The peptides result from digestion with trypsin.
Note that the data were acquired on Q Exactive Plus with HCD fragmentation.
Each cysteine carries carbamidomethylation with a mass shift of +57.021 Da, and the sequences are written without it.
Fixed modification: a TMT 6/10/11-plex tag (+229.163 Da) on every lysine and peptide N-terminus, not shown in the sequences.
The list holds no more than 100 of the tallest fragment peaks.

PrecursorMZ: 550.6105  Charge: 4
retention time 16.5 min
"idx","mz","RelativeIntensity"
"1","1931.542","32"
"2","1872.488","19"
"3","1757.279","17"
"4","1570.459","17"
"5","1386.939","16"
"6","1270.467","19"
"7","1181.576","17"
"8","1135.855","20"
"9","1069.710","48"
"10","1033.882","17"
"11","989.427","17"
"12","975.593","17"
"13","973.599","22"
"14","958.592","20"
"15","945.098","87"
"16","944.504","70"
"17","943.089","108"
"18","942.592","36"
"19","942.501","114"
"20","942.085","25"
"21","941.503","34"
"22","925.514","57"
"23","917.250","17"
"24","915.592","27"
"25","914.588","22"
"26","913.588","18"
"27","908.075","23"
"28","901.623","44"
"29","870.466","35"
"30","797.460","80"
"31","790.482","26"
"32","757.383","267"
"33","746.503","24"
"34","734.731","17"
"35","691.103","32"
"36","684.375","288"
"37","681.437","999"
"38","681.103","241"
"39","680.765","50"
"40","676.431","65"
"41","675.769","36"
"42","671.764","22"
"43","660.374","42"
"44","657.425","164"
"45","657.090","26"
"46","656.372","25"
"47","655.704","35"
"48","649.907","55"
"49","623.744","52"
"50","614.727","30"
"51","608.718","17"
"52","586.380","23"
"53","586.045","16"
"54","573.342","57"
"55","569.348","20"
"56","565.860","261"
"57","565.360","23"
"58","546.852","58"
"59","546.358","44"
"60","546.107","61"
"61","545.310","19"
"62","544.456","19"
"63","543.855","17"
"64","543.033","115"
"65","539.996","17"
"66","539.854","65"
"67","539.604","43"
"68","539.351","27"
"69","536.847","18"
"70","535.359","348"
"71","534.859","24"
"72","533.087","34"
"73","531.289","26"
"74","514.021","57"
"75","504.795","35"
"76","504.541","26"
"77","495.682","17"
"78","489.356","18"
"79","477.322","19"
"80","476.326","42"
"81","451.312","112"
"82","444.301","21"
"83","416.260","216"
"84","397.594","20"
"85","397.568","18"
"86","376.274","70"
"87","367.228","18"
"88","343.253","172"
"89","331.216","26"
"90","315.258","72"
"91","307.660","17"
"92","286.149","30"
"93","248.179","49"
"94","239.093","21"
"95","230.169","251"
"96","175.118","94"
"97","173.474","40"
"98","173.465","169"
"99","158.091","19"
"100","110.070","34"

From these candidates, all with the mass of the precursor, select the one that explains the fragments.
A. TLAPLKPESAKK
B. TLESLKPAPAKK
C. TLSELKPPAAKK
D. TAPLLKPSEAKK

B: TLESLKPAPAKK. Match counts for b and y ions: 6 for A, 17 for B, 12 for C and 4 for D.

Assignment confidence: firm
Peak assignments: 535.359: y6(2+), 565.860: b6(2+), 230.169: cleaved tag, 543.033: y9(3+), 451.312: y4(2+), 376.274: y1, 546.107: precursor-H2O(4+), 514.021: y8(3+), 573.342: b3, 649.907: b8(2+), 623.744: y11(3+), 1069.710: y6, 546.358: precursor-NH3(4+), 901.623: y4, 476.326: y7(3+), 660.374: b4, 331.216: b1, 586.380: y10(3+) 13C, 444.301: b2, 608.718: b11(3+), 586.045: y10(3+)
Further peaks fit a co-eluting peptide: LPEDIQR (2+, m/z 550.32): 175.118: y1, 416.260: y3, 531.289: y4, 569.348: b3, 684.375: b4, 757.383: y6, 797.460: b5, 925.514: b6